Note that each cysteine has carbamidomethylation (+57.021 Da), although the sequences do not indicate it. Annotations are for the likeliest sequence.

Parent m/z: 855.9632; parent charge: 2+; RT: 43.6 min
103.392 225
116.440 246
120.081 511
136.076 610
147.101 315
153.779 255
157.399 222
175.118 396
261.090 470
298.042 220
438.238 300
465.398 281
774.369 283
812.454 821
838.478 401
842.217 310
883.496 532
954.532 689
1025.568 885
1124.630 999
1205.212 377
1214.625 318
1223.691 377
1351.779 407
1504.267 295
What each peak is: 175.12 -> y1, 261.09 -> b2, 812.45 -> y7, 883.50 -> y8, 954.53 -> y9, 1025.57 -> y10, 1124.63 -> y11, 1223.69 -> y12, 1351.78 -> y14
Candidates:
1. MEVGAVVAAAPVENVVR, 99%
Modifications: none
Elemental formula: C74H127N21O23S
Calculated mass: 1709.9134 Da
Error: -0.9 ppm
Matched intensity: 52%
Bond coverage: 9 of 16
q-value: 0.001
Observed mass: 1709.912 Da
Order not shown by the fragments: M1-E2, G4-A5, P11-V16

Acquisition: Cleaved with trypsin. How were the spectra acquired? On Q Exactive HF, using HCD.